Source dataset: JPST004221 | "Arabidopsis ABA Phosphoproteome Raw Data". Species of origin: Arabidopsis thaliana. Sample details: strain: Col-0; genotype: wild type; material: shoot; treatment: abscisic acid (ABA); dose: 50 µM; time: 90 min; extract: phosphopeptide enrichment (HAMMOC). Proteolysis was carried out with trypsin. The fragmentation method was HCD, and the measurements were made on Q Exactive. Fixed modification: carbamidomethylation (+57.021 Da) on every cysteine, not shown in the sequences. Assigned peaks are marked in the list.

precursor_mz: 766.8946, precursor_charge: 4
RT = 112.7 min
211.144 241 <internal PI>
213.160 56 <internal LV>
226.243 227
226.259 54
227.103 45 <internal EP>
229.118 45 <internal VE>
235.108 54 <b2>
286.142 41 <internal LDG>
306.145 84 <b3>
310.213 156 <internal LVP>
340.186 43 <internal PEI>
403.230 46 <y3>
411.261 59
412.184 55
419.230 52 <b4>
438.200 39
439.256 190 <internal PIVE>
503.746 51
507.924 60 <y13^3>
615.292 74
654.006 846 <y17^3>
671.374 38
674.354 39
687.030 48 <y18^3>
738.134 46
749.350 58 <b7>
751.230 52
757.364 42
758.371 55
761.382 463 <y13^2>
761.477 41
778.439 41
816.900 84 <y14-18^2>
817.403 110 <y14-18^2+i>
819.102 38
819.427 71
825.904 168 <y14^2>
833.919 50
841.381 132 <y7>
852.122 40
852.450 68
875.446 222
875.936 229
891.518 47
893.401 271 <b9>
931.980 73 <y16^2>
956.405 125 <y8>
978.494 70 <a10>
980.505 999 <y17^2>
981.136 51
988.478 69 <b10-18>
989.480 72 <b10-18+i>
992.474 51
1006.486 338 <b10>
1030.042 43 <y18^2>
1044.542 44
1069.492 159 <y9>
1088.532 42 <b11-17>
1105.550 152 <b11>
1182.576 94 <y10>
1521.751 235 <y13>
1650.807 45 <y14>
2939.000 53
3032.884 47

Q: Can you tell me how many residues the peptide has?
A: A total of 28 residues.

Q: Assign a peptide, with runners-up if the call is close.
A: YAAISQDSGLVPIVEPEILLDGEHDIDR
Confidence in the match: almost certain

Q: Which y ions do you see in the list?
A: y3, y7, y8, y9, y10, y13, y14, y16, y17 and y18.